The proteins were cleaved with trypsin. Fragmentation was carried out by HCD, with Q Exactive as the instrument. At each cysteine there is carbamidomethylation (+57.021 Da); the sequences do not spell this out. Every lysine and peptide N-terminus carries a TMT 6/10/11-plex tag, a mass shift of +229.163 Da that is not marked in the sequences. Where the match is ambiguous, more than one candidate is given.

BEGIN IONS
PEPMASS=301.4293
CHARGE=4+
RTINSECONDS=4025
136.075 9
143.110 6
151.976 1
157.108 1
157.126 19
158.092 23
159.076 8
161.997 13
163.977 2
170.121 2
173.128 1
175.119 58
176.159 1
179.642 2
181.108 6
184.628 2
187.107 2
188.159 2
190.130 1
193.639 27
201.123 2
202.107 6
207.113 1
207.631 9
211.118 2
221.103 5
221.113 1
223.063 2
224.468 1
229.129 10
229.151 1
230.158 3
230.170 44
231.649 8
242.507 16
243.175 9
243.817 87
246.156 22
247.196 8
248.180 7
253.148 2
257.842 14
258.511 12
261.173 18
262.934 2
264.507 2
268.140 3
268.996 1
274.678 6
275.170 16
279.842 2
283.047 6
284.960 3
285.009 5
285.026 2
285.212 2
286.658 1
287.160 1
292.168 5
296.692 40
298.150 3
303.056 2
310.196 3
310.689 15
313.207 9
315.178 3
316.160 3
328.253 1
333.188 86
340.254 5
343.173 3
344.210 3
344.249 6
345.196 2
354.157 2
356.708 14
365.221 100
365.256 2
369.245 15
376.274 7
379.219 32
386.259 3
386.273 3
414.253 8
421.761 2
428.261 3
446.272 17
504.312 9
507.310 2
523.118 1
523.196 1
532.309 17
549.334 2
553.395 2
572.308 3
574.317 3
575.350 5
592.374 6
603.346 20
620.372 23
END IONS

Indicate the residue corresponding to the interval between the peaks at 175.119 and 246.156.
The match is alanine (A): gap 71.037, residue mass 71.037.

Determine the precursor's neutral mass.
That works out to 1201.688 Da: (m/z − 1.00728) × 4.

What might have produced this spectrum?
#1 RYAHLSAR	very strong

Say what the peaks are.
  333.188 y_3
  175.119 y_1
  230.170 tag ion
  379.219 b_4++
  193.639 b_1++
  620.372 b_3
  158.092 y_1-NH3
  246.156 y_2
  603.346 b_3-NH3
  446.272 y_4
  532.309 b_2-NH3
  275.170 b_2++
  310.689 b_3++
  229.129 y_2-NH3
  136.075 Y immonium
  592.374 a_3
  292.168 y_5++
  386.273 b_1
  428.261 y_4-H2O
  316.160 y_3-NH3
  315.178 y_3-H2O
  549.334 b_2
  253.148 b_4+++
  157.108 y_1-H2O

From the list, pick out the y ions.
y1, y2, y3, y4 and y5.

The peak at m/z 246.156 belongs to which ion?
m/z 246.156 is identified as y_2, representing the last 2 residues (AR), charge 1+.